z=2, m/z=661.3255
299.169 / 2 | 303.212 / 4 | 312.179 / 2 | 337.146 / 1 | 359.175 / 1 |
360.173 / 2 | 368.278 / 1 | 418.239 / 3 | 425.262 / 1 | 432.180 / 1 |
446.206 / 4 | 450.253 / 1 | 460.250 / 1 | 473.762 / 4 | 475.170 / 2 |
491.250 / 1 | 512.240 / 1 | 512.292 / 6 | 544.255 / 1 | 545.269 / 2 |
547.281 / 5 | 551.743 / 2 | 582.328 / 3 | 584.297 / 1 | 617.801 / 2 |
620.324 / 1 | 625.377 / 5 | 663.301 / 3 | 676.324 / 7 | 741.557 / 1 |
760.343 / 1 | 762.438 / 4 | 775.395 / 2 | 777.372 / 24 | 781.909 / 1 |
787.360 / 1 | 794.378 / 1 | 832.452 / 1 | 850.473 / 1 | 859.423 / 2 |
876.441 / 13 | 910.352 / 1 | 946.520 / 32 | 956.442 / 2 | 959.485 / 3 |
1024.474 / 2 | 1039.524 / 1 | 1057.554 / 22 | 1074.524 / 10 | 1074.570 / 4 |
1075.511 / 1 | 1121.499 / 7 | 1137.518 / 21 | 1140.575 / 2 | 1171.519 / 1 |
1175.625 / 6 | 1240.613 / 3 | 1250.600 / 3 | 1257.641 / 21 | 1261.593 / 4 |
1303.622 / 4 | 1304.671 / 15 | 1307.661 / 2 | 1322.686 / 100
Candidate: AINM[Oxidation]VTEEDKR (99%)
Formula: C53H92N16O21S; Calculated mass: 1320.6344 Da; Error: +1.6 ppm; Matched intensity: 23%; From protein: Eukaryotic initiation factor 4A-I (Eif4a1, P60843); Order not fixed by the main ion series: K10-R11
What each peak is: y6 at 777.372, y9 at 1137.518, y7 at 876.441, y5 at 676.324, y4 at 547.281, b4 at 446.206, y2 at 303.212, y3 at 418.239, y10 at 1250.600, b5 at 545.269, b3 at 299.169, y8^2 at 512.240, y6-NH3 at 760.343

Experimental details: The sample analysed here came from Mus musculus. Recorded for this sample: treatment: proximity-dependent biotinylation of Lima1 interactors; extract: anti-biotin antibody enrichment of biotinylated peptides. Protease for the digest: trypsin. Instrument | timsTOF Pro. Multiply charged fragments may be listed at their singly charged m/z, since the data were charge-deconvoluted.